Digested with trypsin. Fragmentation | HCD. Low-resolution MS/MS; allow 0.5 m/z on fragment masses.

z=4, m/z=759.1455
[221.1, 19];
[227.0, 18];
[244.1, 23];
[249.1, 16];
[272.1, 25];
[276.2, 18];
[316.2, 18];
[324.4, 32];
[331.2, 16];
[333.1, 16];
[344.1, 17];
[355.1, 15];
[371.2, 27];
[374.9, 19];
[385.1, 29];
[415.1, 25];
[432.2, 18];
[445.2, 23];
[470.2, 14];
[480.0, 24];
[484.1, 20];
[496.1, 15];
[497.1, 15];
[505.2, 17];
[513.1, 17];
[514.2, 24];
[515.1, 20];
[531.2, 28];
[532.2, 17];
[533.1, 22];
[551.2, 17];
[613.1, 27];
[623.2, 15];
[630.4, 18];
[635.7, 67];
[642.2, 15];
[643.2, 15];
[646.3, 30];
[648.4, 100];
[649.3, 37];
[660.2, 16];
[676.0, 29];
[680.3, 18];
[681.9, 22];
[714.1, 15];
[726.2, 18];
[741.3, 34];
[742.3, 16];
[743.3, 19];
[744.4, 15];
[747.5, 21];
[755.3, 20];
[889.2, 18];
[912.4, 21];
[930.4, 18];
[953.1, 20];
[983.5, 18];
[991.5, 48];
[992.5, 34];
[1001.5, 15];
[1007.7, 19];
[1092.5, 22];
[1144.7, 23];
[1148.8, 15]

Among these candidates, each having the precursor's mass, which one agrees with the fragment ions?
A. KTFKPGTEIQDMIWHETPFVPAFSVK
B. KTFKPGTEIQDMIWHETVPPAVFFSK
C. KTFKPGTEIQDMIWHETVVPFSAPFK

The answer is A. Match counts for b and y ions: 20 for A, 13 for B and 13 for C.

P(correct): 99%
Fragment assignments: y5(2+) = 276.2, y3 = 333.1, b8(2+) = 445.2, y4 = 480.0, b4 = 505.2, y5 = 551.2, y16(3+) = 635.7, y6 = 648.4, y6 13C = 649.3, b7-NH3 = 743.3, y7 = 747.5, b8 = 889.2, y9 = 991.5, y9 13C = 992.5, y10 = 1092.5